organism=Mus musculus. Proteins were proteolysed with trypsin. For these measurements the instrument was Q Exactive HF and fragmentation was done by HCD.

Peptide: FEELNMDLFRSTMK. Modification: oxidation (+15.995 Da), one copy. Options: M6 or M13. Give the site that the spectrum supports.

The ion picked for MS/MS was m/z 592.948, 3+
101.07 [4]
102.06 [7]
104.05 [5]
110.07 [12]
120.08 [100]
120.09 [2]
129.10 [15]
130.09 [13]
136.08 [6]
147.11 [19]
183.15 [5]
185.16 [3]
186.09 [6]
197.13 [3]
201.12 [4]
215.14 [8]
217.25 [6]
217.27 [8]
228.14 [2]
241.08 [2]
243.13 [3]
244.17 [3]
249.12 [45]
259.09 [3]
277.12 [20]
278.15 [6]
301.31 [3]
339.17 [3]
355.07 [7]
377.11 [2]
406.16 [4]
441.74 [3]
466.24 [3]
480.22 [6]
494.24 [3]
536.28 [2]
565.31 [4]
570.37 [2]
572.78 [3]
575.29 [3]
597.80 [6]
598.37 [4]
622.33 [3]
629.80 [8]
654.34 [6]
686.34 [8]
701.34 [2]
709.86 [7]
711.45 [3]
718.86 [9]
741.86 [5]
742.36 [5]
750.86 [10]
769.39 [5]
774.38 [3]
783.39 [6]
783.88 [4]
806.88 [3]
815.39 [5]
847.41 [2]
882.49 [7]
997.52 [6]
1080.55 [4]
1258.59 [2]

Agreement with y(2) at 278.15, y(7) at 882.49 and y(8) at 997.52 is found for M6 but not for M13. Site assignment: M6 (FEELNM[Oxidation]DLFRSTMK).

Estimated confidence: very high
What each peak is:
120.08  imm F
249.12  a(2)
277.12  b(2)
147.11  y(1)
129.10  y(1)-H2O
130.09  y(1)-NH3
750.86  y(12)²⁺
718.86  y(12)-CH4SO²⁺
629.80  y(10)²⁺
686.34  y(11)²⁺
215.14  internal-EL-CO
102.06  imm E
882.49  y(7)
654.34  y(11)-CH4SO²⁺
597.80  y(10)-CH4SO²⁺
997.52  y(8)
278.15  y(2)
769.39  y(6)
742.36  y(12)-NH3²⁺
104.05  imm M
815.39  y(13)²⁺
741.86  y(12)-H2O²⁺
1080.55  y(9)-CH4SO
406.16  b(3)
622.33  y(5)
259.09  internal-EE
466.24  y(4)
243.13  internal-EL
806.88  y(13)-NH3²⁺
572.78  y(9)²⁺
441.74  y(7)²⁺
1258.59  y(10)
228.14  internal-LN
377.11  internal-NM[Oxidation]D
241.08  internal-EE-H2O